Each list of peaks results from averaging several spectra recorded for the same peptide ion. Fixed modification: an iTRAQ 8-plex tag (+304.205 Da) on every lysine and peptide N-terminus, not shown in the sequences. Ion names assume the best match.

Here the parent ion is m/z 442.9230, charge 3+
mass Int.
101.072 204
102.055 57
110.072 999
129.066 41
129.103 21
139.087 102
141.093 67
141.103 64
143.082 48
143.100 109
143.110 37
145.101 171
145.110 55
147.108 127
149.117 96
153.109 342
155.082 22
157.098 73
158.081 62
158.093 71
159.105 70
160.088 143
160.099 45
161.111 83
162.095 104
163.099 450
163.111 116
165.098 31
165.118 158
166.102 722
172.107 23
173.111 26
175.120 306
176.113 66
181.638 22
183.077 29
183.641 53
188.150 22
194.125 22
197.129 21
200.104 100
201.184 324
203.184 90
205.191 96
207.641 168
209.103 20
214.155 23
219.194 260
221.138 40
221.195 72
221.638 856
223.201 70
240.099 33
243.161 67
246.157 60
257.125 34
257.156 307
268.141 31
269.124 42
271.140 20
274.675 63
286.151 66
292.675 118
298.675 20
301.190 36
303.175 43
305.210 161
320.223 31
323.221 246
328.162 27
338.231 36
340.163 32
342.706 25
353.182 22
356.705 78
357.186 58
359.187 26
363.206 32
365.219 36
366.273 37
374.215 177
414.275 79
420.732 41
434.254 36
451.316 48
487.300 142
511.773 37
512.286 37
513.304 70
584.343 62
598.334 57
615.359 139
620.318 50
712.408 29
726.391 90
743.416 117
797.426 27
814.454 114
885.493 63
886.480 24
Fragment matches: 175.12 (y1 +R), 303.18 (y2 +Q), 374.22 (y3 +A), 487.30 (y4 +I), 615.36 (y5 +Q), 743.42 (y6 +Q), 814.45 (y7 +A), 885.49 (y8 +A), 221.64 (b1²⁺ +H), 513.30 (b2 +A), 257.16 (b2²⁺), 584.34 (b3 +A), 292.68 (b3²⁺), 712.41 (b4 +Q), 356.71 (b4²⁺), 420.73 (b5²⁺ +Q), 158.09 (y1-NH3), 286.15 (y2-NH3), 357.19 (y3-NH3), 598.33 (y5-NH3), 726.39 (y6-NH3), 797.43 (y7-NH3), 414.28 (a1), 271.14 (internal AAQ), 328.16 (internal AQQ), 101.07 (Imm-Q), 110.07 (Imm-H), 305.21 (cleaved tag)
Hits:
#1 HAAQQIAQR - confident
Modified residues: only the fixed ones; Formula: C49[13C]7H95N20[15N]O16; Theoretical neutral mass: 1325.7471 Da; Explained intensity: 43%; Order not shown by the fragments: none

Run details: The biological source of the sample is Escherichia coli. Fragmentation mode: HCD.